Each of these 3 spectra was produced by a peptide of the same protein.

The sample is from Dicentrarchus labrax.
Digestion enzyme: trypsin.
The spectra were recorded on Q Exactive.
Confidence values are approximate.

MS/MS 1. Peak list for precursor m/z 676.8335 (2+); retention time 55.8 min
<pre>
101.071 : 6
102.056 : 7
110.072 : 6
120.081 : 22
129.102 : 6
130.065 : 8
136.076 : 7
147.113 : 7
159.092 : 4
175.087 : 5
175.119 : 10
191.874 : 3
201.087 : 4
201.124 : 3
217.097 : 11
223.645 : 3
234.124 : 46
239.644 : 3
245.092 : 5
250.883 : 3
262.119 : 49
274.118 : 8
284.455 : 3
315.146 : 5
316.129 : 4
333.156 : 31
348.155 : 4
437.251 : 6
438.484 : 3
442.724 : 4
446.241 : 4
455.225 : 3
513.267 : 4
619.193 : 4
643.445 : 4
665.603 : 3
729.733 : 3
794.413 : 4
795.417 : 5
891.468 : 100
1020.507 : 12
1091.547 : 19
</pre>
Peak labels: 175.119: y1, 437.251: y3, 794.413: y7, 891.468: y8, 446.241: y8 2+, 1020.507: y9, 1091.547: y10, 262.119: b2, 333.156: b3, 245.092: b2-NH3, 315.146: b3-H2O, 316.129: b3-NH3, 234.124: a2, 201.087: internal AE, 348.155: internal FAE, 455.225: internal PGSNV, 102.056: immonium E, 120.081: immonium F, 136.076: immonium Y
Proposed peptide: NFAEPGSNVYVR
Confidence in the match: high, 99%

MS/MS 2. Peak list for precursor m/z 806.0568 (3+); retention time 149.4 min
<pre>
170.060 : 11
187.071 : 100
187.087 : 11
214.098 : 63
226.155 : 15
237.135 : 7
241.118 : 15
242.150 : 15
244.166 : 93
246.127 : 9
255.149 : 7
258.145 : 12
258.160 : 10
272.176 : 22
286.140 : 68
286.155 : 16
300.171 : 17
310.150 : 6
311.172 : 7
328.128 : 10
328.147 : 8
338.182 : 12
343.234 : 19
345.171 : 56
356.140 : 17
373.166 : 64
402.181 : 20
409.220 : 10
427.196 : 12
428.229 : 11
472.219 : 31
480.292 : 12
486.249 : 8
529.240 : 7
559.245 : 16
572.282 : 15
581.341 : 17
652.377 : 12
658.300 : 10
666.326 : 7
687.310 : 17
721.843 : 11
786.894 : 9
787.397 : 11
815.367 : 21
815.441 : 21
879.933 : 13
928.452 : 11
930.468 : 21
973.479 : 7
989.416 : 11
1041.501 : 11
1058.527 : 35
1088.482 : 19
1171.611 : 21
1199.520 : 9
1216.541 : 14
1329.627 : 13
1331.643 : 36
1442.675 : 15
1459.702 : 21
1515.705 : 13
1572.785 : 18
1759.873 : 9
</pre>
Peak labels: 244.166: y2, 343.234: y3, 480.292: y4, 581.341: y5, 652.377: y6, 815.441: y7, 930.468: y8, 1058.527: y9, 1171.611: y10, 1331.643: y11, 666.326: y11 2+, 1459.702: y12, 1572.785: y13, 786.894: y13 2+, 879.933: y14 2+, 187.071: b2, 286.140: b3, 472.219: b4, 658.300: b5, 226.155: y2-H2O, 1041.501: y9-NH3, 1442.675: y12-NH3, 721.843: y12-NH3 2+, 258.145: a3, 237.135: internal HV, 242.150: internal LQ, 258.160: internal VW-CO, 272.176: internal WL-CO, 286.155: internal VW, 300.171: internal WL, 310.150: internal ATH, 338.182: internal THV, 345.171: internal WW-CO, 373.166: internal WW, 402.181: internal LQC(+57.02), 409.220: internal ATHV, 428.229: internal WLQ, 486.249: internal WWL, 559.245: internal WWW, 787.397: y13 2+ iso1
Proposed peptide: DAVWWWLQC(+57.02)IQDYATHVPK
Confidence in the match: high, 99%

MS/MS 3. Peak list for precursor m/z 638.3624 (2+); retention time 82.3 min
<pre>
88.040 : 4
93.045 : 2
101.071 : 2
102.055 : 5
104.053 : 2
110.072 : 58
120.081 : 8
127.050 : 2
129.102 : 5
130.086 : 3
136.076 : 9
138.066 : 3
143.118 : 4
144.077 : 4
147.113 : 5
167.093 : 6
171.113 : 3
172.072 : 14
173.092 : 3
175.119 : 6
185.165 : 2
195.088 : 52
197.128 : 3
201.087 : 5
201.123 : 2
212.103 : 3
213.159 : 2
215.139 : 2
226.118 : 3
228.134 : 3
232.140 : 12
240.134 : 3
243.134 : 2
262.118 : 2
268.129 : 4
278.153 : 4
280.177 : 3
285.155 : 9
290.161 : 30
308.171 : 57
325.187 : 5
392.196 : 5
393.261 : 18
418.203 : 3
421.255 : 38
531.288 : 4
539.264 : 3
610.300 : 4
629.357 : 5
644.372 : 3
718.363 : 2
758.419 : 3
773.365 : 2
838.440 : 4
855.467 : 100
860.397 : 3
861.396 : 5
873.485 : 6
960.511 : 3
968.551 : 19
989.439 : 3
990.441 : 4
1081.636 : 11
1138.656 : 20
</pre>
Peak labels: 175.119: y1, 232.140: y2, 418.203: y4, 531.288: y5, 644.372: y6, 758.419: y7, 855.467: y8, 968.551: y9, 1081.636: y10, 1138.656: y11, 195.088: b2, 308.171: b3, 421.255: b4, 838.440: y8-NH3, 290.161: b3-H2O, 167.093: a2, 280.177: a3, 393.261: a4, 629.357: p-H2O 2+, 143.118: internal GL-CO, 171.113: internal GL, 212.103: internal PN, 228.134: internal NL, 325.187: internal IPN, 102.055: immonium E, 110.072: immonium H
Proposed peptide: HGLIPNLLGEGR
Confidence in the match: high, 99%
Likely interfering peptide: NGLESYAFNMK [z=2] - 147.113: y1, 172.072: b2, 278.153: y2, 285.155: b3, 392.196: y3, 539.264: y4, 610.300: y5, 773.365: y6, 860.397: y7, 989.439: y8

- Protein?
  Glycogen debranching enzyme (agla, A0A8C4DB78).